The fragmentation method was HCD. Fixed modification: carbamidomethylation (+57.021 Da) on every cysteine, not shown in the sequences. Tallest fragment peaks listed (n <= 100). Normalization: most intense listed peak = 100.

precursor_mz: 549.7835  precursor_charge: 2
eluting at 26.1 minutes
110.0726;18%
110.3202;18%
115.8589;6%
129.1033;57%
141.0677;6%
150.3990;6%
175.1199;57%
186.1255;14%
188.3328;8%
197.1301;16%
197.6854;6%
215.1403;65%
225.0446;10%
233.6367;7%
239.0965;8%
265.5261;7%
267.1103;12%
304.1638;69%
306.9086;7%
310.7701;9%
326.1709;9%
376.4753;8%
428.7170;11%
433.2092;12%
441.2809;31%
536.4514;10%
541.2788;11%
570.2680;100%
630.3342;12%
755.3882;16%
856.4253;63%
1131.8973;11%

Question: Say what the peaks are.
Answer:
570.27,y4
304.16,y2
215.14,a2
856.43,y7
175.12,y1
110.07,immonium H
755.39,y6
186.13,internal-GK
433.21,y3
267.11,internal-HE
428.72,y7^2+
541.28,precursor-NH3^2+
326.17,b3-H2O

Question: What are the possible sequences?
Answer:
1. EITGKHEER: 0.99

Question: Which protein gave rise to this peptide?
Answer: Heat shock protein beta-1 (HSPB1, P04792), residues 119 to 127.